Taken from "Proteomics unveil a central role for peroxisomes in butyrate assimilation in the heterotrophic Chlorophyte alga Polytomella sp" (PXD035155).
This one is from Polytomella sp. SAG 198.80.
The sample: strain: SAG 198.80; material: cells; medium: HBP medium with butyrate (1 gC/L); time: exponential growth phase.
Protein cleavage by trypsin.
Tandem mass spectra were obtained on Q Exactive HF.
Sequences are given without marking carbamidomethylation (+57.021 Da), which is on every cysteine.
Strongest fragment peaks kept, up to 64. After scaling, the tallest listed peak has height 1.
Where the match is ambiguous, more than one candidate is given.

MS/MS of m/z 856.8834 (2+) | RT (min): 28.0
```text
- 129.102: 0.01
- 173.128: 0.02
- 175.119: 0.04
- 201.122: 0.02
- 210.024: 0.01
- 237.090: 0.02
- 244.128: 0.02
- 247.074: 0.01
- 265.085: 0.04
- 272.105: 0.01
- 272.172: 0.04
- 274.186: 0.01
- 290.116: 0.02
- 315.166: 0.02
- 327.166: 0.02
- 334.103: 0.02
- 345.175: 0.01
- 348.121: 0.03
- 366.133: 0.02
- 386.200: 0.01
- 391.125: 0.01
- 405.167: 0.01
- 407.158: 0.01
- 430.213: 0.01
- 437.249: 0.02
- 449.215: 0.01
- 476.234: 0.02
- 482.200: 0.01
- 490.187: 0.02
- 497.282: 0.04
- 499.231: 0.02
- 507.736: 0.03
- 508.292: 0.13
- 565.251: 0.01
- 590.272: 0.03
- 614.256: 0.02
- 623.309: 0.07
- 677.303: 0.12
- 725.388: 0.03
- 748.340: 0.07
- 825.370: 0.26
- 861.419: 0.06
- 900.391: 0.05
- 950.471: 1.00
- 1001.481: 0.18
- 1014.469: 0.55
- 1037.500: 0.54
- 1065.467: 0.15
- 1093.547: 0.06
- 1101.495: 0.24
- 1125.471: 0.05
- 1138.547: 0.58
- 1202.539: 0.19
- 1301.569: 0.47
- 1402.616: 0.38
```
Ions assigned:
476.234 → y4
590.272 → y5 +N
677.303 → y6 +S
748.340 → y7 +A
861.419 → y8 +L
1065.467 → y10 +GM(+15.99)
290.116 → b3 +AMS
129.102 → y1-H2O
201.122 → y2-NH3
1001.481 → y10-CH4SO
272.105 → b3-H2O
499.231 → b5-H2O
Assignment: AMSLNMGM(+15.99)LASNEEAK (85%); or something unlisted (15%)
Chemical formula: C68H117N19O26S3; Theoretical neutral mass: 1711.7579 Da; Cleavages seen: 7 of 15; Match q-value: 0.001; Order not fixed by the main ion series: A1-S3, L4-M6, G7-M8, E13-K16